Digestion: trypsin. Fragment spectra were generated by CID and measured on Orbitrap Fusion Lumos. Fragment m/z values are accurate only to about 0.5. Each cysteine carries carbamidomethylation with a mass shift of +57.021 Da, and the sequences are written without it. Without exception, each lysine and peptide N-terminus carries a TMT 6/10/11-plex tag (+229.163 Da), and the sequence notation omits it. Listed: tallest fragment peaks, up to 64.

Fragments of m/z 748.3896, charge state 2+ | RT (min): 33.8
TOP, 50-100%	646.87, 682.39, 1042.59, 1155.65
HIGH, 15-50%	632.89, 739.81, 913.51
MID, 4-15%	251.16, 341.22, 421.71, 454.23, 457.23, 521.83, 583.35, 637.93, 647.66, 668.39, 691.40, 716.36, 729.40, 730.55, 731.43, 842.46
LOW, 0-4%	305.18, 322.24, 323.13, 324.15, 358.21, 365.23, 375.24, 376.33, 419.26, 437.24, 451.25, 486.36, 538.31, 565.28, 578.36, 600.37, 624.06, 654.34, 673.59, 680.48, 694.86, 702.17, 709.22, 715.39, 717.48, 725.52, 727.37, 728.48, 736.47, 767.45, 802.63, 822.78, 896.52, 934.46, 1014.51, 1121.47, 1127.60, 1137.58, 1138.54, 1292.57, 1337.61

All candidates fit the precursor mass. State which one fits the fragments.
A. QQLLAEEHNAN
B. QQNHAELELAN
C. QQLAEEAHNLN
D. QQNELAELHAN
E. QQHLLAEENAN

Answer: D

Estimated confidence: 0.99
Labelled peaks:
mz,ion
341.22,y3
454.23,y4
654.34,y6
767.45,y7
729.40,b4
842.46,b5
913.51,b6
1042.59,b7
1155.65,b8
646.87,b9^2
682.39,b10^2
1127.60,a8
739.81,p-H2O^2